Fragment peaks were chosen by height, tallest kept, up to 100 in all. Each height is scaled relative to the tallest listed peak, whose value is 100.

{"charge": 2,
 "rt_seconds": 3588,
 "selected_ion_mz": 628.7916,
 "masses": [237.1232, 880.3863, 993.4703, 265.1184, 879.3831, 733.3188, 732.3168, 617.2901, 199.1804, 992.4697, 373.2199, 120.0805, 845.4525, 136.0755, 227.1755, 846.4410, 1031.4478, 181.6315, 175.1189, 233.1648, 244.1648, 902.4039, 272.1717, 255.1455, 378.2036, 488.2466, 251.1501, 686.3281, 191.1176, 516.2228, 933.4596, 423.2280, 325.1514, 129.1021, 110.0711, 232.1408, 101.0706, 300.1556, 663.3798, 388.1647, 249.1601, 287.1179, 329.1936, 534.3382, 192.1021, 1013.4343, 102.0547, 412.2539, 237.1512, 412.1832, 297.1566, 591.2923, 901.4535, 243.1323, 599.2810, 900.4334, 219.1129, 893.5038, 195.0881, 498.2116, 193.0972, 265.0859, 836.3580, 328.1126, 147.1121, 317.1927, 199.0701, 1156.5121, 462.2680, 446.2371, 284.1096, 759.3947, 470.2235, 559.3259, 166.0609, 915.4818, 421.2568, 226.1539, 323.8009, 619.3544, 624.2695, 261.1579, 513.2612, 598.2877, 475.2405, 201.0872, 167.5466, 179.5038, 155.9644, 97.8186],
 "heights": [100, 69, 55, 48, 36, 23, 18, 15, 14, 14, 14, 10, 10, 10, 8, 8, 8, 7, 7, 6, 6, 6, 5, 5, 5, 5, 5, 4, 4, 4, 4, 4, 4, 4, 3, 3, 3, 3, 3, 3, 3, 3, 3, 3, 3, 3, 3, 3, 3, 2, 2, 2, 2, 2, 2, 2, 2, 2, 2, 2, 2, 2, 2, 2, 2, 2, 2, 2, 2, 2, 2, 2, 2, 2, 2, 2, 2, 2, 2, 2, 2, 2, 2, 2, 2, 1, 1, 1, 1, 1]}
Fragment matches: a2 (237.1232), b2 (265.1184), y7 (879.3831), y6 (732.3168), y5 (617.2901), y8 (992.4697), y3 (373.2199), imm F (120.0805), imm Y (136.0755), y1 (175.1189), int IF-CO (233.1648), y2 (272.1717), y2-NH3 (255.1455), b3 (378.2036), y4 (488.2466), imm E (102.0547), y5-H2O (599.2810), int IF (261.1579)
Sequences that fit:
1) TYIFDEDTPR (0.99)
Molecular formula: C56H81N13O20; Theoretical neutral mass: 1255.5721 Da; Precursor mass error: -2.7 ppm; Explained intensity: 46%; Bond coverage: 8 of 9; Cleavage: one end was not made by the enzyme; Order taken from the database: T1-Y2

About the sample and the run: Sample: Arabidopsis thaliana. Sample details: genotype: DCS2 overexpression (YFP tag); treatment: immunoprecipitation bait DCS2 (YFP tag). Proteins were digested with trypsin. These are HCD spectra acquired on Orbitrap Fusion.